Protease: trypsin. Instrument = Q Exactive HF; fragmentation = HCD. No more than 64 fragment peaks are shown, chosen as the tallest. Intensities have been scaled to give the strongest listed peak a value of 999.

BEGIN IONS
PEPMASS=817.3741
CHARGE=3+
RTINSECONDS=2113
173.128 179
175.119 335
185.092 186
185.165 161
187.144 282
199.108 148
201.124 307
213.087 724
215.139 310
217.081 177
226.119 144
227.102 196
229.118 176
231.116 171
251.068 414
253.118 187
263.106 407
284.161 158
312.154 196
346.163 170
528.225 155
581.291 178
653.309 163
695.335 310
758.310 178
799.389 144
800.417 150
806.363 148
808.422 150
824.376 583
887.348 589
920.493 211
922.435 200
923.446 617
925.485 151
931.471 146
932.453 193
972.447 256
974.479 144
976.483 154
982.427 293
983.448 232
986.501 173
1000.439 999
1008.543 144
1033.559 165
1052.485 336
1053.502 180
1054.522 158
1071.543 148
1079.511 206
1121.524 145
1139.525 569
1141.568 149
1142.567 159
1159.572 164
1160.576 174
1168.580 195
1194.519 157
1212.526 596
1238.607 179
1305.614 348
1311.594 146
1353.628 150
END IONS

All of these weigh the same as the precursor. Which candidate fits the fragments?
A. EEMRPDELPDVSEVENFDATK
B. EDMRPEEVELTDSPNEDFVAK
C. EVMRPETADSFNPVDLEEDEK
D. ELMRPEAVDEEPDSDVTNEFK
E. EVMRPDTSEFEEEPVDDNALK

Answer: A
Matching b and y ions: 13 for A, 3 for B, 1 for C, 0 for D and 1 for E.

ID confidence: 99%
Fragment annotation:
m/z 312.154: internal-PDV
m/z 528.225: b4-H2O
m/z 581.291: y5
m/z 695.335: y6
m/z 758.310: b6
m/z 806.363: y7-H2O
m/z 824.376: y7
m/z 887.348: b7
m/z 923.446: y8
m/z 972.447: a8
m/z 982.427: b8-H2O
m/z 1000.439: b8
m/z 1052.485: y9
m/z 1121.524: y10-H2O
m/z 1139.525: y10
m/z 1194.519: b10-H2O
m/z 1212.526: b10
m/z 1238.607: y11
m/z 1311.594: b11
m/z 1353.628: y12